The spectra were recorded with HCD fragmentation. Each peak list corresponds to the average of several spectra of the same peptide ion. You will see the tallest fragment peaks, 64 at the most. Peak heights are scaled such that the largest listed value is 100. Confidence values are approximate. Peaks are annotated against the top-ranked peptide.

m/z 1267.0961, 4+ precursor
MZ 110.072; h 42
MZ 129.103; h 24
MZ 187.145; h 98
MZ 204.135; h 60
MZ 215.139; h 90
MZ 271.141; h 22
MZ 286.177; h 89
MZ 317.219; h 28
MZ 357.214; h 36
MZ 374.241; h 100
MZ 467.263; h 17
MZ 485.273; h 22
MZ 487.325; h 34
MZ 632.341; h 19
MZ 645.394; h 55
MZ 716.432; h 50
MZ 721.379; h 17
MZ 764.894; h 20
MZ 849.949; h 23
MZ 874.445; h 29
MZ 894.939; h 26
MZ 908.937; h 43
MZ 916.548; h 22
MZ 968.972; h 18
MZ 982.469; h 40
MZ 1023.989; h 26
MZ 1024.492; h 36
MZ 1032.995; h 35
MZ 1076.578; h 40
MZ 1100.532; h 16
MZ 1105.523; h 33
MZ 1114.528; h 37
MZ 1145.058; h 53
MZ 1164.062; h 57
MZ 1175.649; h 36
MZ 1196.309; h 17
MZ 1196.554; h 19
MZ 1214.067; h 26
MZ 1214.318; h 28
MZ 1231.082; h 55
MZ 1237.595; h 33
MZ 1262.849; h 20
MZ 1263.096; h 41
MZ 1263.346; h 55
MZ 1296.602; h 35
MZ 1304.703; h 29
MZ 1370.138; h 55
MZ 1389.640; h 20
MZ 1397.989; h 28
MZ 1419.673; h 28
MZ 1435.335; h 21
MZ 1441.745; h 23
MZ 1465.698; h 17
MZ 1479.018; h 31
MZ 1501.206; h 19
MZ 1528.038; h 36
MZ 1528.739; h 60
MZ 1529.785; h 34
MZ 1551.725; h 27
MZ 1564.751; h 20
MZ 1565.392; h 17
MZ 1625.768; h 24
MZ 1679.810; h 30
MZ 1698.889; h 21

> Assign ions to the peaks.
110.072  Imm-H
129.103  y1-18
187.145  a2
204.135  y2
215.139  b2
271.141  int. AAQ
286.177  b3
317.219  y3
357.214  b4
374.241  y4
467.263  b5-18
485.273  b5
487.325  y5
632.341  b6
645.394  y7
716.432  y8
721.379  y14^2
764.894  y15^2
849.949  y17^2
874.445  b8
908.937  b16^2
916.548  y10
982.469  b17^2
1023.989  b18-18^2
1024.492  b18-18^2+i
1032.995  b18^2
1076.578  y11
1105.523  b19-18^2
1114.528  b19^2
1145.058  y22^2
1164.062  b20^2
1175.649  y12
1231.082  y24^2
1237.595  b21^2
1262.849  precursor-17^4
1263.096  precursor-17^4+i
1263.346  precursor-17^4+2i
1296.602  y25^2
1304.703  y13
1370.138  y26^2
1397.989  y38^3
1419.673  y27^2
1441.745  y14
1465.698  b13
1501.206  y28^2
1551.725  y29^2
1679.810  b15
1698.889  y17

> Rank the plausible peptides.
TLAAQFNQPDHEIVDHFTYVFMGDGC[Carbamidomethyl]LMEGISHEVC[Carbamidomethyl]SLAGTLGLGK
Confidence: high, 99%

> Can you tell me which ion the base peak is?
That's y4 at m/z 374.241, in other words the last 4 residues (GLGK), charge 1+.